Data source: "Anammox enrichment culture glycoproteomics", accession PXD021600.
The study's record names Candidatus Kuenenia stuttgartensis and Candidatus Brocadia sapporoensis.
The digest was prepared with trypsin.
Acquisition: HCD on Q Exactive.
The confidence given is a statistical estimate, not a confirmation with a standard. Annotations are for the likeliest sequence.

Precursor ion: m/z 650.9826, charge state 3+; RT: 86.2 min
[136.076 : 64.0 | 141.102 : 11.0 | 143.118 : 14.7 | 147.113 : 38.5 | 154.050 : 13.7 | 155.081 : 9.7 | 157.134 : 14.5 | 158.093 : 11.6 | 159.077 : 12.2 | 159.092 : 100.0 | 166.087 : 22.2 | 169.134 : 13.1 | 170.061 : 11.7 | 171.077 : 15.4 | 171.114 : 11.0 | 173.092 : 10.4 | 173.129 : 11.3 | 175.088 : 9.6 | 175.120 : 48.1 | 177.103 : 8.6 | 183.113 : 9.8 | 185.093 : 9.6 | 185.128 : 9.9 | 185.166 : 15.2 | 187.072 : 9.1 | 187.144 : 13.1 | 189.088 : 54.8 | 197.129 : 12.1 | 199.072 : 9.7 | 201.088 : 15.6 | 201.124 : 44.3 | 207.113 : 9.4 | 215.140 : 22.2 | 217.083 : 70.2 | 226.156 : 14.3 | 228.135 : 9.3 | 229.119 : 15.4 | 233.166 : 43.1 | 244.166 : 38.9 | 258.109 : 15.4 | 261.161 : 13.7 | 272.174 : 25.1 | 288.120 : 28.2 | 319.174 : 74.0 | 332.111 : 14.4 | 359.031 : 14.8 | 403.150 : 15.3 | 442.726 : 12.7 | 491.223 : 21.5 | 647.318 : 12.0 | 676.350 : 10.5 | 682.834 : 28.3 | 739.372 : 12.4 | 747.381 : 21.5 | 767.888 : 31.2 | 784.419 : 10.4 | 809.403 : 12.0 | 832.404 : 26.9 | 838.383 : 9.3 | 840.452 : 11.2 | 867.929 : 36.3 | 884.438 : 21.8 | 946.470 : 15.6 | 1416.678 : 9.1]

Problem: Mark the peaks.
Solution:
m/z 175.120: y1
m/z 319.174: y3
m/z 491.223: y5
m/z 647.318: y12^2
m/z 682.834: y13^2
m/z 739.372: y14^2
m/z 767.888: y15^2
m/z 832.404: y16^2
m/z 867.929: y17^2
m/z 217.083: b2
m/z 288.120: b3
m/z 158.093: y1-17
m/z 199.072: b2-18
m/z 189.088: a2
m/z 258.109: internal AEG

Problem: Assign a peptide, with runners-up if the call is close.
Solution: SEAEGLAALRDAFEGN[Deamidated]GSR [98%]

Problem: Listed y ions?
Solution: y1, y3, y5, y12, y13, y14, y15, y16 and y17.